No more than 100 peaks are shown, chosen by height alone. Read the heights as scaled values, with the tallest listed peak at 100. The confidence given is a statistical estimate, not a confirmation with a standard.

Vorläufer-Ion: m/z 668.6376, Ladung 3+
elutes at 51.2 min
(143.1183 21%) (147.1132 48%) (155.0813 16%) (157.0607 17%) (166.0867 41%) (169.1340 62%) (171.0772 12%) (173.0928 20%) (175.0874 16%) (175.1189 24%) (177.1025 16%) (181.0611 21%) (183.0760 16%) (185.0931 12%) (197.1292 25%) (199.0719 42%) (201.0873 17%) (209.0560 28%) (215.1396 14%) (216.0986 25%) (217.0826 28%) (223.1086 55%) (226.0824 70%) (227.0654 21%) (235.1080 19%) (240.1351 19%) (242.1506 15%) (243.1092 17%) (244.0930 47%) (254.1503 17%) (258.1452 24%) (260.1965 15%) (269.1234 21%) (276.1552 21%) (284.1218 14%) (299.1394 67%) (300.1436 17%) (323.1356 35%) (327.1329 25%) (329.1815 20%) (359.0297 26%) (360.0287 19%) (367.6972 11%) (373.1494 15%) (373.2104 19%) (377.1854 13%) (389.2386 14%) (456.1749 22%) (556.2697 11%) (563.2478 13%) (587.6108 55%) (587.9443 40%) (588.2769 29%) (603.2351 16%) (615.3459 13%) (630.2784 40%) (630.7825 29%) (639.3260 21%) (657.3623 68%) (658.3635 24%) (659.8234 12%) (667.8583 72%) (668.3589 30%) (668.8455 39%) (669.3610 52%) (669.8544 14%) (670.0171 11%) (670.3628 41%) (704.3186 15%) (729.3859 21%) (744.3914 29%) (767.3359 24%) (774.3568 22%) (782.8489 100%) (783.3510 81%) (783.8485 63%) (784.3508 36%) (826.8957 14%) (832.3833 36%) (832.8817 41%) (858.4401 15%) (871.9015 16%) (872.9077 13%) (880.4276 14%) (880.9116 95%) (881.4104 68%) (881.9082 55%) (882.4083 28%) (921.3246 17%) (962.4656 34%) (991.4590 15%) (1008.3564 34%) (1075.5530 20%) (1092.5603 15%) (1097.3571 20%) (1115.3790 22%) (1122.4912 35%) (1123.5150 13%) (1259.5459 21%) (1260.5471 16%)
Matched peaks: 782.8489 -> y14 2+ | 880.9116 -> y16 2+ | 783.3510 -> y14 2+ M+1 | 226.0824 -> b2-H2O | 881.4104 -> y16 2+ M+1 | 657.3623 -> y6 | 783.8485 -> y14 2+ M+2 | 587.6108 -> y16 3+ | 881.9082 -> y16 2+ M+2 | 147.1132 -> y1 | 244.0930 -> b2 | 832.8817 -> y15 2+ M+1 | 630.2784 -> y11 2+ | 587.9443 -> y16 3+ M+1 | 784.3508 -> y14 2+ M+3 | 832.3833 -> y15 2+ | 323.1356 -> b3-H2O | 1122.4912 -> y10 | 962.4656 -> y9 | 744.3914 -> y7 | 630.7825 -> y11 2+ M+1 | 588.2769 -> y16 3+ M+2 | 882.4083 -> y16 2+ M+3 | 216.0986 -> a2 | 258.1452 -> y2-H2O | 658.3635 -> y6 M+1 | 639.3260 -> int(PVGTFH) | 276.1552 -> y2 | 227.0654 -> b2-NH3 | 1259.5459 -> y11 | 269.1234 -> int(PGN) | 329.1815 -> y6 2+ | 254.1503 -> int(PVG) | 871.9015 -> y16-H2O 2+ | 1260.5471 -> y11 M+1 | 389.2386 -> y3
Assignment: ENPVGTFHC(+57.02)SMSPGNLEK
Probability: 99%
Modifications: carbamidomethylation on C9; Calculated monoisotopic mass: 2002.8877 Da; Precursor error: +1.6 ppm; Cleavages seen: 11 of 17; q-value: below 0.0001; Protein: Tyrosine-protein phosphatase non-receptor type 9 (Ptpn9, O35239); Observed mass: 2002.891 Da; Stretches of unproven order: E1-N2, G5-F7, S10-M11, P13-N15

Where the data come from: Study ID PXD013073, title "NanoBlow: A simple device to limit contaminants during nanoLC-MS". Taxonomy: Mus musculus. The sample: material: brain tryptic digest; dose: 100 ng peptide injected. Peptides were generated by digestion with trypsin. How were the spectra acquired? On Q Exactive, using HCD.